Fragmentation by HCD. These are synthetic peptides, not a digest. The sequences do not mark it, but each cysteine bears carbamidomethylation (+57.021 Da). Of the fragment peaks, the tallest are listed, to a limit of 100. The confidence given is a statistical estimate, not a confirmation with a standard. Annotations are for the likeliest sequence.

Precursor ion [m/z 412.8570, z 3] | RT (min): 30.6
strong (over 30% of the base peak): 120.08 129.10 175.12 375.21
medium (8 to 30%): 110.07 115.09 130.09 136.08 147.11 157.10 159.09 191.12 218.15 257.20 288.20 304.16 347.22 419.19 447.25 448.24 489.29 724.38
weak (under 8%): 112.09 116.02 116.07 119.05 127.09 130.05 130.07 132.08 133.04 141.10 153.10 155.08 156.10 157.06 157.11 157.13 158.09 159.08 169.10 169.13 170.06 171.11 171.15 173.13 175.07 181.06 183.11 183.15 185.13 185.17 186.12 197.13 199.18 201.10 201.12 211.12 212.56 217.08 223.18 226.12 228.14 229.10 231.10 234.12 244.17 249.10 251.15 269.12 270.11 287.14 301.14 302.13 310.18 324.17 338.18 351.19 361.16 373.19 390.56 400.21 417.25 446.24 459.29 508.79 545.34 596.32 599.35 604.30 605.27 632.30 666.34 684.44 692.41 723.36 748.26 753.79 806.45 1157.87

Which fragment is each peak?
y1 +R = 175.12, y2 +E = 304.16, y3 +D = 419.19, y4 +W = 605.27, b2 +RA = 228.14, b3 +F = 375.21, b5 +PC = 632.30, y1-H2O = 157.11, y1-NH3 = 158.09, y2-NH3 = 287.14, y5-NH3 = 748.26, b2-NH3 = 211.12, a3 = 347.22, a5 = 604.30, immonium R-NH3 = 112.09, immonium F = 120.08, immonium C(cam) = 133.04, immonium W = 159.09

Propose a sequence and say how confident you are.
RAFPCWDER
Posterior probability: 99%
Likely co-fragmented peptide: DSEVNFKELR/3 at m/z 412.88, with y2 = 288.20, y3 = 417.25, y4 = 545.34, y5 = 692.41, y6 = 806.45